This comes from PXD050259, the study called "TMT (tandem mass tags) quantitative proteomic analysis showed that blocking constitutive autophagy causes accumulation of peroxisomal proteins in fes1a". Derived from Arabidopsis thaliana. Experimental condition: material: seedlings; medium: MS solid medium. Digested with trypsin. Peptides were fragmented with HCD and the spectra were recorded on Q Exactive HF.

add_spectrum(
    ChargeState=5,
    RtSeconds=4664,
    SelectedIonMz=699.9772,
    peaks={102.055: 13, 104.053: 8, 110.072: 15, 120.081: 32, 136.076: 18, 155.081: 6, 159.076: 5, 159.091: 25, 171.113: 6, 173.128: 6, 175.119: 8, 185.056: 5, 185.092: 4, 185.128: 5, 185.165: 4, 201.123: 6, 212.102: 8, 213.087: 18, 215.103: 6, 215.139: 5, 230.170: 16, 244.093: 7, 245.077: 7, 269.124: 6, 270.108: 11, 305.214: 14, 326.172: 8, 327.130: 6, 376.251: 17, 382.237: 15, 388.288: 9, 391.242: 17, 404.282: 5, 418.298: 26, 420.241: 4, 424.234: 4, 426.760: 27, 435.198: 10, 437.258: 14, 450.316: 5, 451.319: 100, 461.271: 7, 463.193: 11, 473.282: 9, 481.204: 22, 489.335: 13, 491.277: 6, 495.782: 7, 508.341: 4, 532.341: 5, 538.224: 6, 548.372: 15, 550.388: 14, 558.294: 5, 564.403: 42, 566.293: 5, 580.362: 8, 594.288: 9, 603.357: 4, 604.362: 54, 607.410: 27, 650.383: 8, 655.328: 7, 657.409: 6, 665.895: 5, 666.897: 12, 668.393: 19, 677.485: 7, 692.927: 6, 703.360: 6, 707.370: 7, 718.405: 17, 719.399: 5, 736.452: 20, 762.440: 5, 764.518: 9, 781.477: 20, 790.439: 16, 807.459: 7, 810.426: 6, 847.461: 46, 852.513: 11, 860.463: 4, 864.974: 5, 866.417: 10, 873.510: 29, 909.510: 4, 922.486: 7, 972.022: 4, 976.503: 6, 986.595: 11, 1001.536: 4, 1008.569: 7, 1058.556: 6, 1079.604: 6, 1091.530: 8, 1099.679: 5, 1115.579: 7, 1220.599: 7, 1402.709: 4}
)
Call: (tmtpro)-ALDWGPGGGPDLIVDDGGDATLLIHEGVK(tmtpro) - secure
PTMs: a TMTpro tag on the N-terminus and a TMTpro tag on K29
Chemical formula: C144[13C]14H249N35[15N]4O49
Mass error: -1.3 ppm
Share of listed intensity explained: 47%
Residues the ladder does not order: P6-G7, P10-I13, G17-D19, T21-L22
Labelled peaks: E immonium = 102.055, H immonium = 110.072, W immonium = 159.091, int GPG = 212.102, int GDA = 244.093, int GPGG = 269.124, int GPD = 270.108, cleaved tag = 305.214, int PDL = 326.172, int GGPD = 327.130, b1 = 376.251, y5 2+ = 437.258, y1 = 451.319, int PGGGPD = 481.204, b2 = 489.335, y2 = 550.388, b3 = 604.362, y3 = 607.410, y9 2+ = 657.409, y10 2+ = 692.927, y4 = 736.452, a4 = 762.440, b4 = 790.439, y13 2+ = 807.459, b5 = 847.461, y14 2+ = 864.974, y5 = 873.510, y15 2+ = 922.486, y16 2+ = 972.022, y6 = 986.595, b7 = 1001.536, b8 = 1058.556, y7 = 1099.679, b9 = 1115.579